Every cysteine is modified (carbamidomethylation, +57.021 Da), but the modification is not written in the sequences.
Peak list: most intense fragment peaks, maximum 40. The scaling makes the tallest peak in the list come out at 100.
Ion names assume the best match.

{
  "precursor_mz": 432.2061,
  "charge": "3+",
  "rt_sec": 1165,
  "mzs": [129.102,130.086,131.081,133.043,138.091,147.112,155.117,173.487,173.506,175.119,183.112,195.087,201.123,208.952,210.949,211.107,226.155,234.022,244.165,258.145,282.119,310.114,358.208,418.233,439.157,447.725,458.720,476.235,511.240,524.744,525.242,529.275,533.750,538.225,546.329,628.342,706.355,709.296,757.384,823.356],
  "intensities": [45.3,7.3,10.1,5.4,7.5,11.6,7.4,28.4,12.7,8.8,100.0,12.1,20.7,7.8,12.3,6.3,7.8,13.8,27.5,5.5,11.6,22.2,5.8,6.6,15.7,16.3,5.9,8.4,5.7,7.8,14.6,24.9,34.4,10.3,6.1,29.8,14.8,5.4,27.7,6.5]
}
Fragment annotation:
147.112 y1 +K
244.165 y2 +P
358.208 y3 +N
529.275 y5 +GN
628.342 y6 +V
757.384 y7 +E
447.725 y8++ +H
476.235 y9++ +G
533.750 y10++ +N[Deamidated]
538.225 b5
823.356 b8 +EVG
129.102 y1-H2O
130.086 y1-NH3
226.155 y2-H2O
524.744 y10-H2O++
525.242 y10-NH3++
211.107 b2-H2O
201.123 a2
195.087 int GH
310.114 int N[Deamidated]GH
439.157 int N[Deamidated]GHE
Peptide call: EVN[Deamidated]GHEVGNNPK (0.99)
PTMs: deamidation on N3
Elemental formula: C53H83N17O21
Monoisotopic mass: 1293.5949 Da
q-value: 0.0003
Taxon: Mus musculus
Order not shown by the fragments: E1-V2

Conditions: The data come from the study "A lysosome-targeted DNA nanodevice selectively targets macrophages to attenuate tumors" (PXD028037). Source species: Mus musculus. Peptides were produced with trypsin as the protease. Acquisition details: instrument Orbitrap Fusion Lumos, fragmentation HCD.